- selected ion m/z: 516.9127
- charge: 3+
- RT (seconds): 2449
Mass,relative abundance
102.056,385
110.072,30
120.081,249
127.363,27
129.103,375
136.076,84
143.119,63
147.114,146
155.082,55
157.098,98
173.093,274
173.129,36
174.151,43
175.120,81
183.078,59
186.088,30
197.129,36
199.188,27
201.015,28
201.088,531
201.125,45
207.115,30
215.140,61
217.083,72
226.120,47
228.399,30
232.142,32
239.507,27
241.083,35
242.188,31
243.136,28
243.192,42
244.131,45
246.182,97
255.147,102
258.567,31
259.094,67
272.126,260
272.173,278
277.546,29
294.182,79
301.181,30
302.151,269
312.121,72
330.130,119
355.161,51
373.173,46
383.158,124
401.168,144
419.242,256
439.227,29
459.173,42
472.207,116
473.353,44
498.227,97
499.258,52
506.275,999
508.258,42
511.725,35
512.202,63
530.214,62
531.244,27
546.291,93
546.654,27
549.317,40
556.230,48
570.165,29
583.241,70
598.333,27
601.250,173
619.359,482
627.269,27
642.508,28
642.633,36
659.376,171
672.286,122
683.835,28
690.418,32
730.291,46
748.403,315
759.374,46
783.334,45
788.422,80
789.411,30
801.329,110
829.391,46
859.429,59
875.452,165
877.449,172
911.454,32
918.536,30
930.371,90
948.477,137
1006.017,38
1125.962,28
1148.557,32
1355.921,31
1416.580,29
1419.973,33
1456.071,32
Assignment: AEAEAQ[Deamidated]AEELSFPR, very high, 99%
PTMs: deamidation on Q6; Chemical formula: C66H101N17O26; Monoisotopic mass: 1547.7104 Da; Error: +3.8 ppm; Intensity explained: 63%; Protein: Pyruvate carboxylase, mitochondrial (PC, P11498); Neutral mass: 1547.716 Da
Assigned peaks:
y1 +R 175.120
y2 +P 272.173
y3 +F 419.242
y4 +S 506.275
y5 +L 619.359
y6 +E 748.403
y7 +E 877.449
y7++ 439.227
y8 +A 948.477
y10 +AQ[Deamidated] 1148.557
b2 +AE 201.088
b3 +A 272.126
b4 +E 401.168
b5 +A 472.207
b6 +Q[Deamidated] 601.250
b7 +A 672.286
b8 +E 801.329
b9 +E 930.371
y2-NH3 255.147
y5-H2O++ 301.181
y7-H2O 859.429
b2-H2O 183.078
b4-H2O 383.158
b6-H2O 583.241
a2 173.093
a3 244.131
a4 373.173
LS-CO internal 173.129
LS internal 201.125
EL-CO internal 215.140
EE-H2O internal 241.083
EL internal 243.136
EE internal 259.094
EAE-H2O internal 312.121
EAE internal 330.130
Q[Deamidated]AEE internal 459.173
imm E 102.056
imm F 120.081

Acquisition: The sample comes from Homo sapiens. Conditions of this sample: clinical group: histologically normal; time: adult; material: liver; extract: basic reversed-phase peptide fractionation; method: basic reversed-phase fractionation, LTQ Orbitrap Velos; fraction: 08. Enzyme used for proteolysis: trypsin. These are HCD spectra.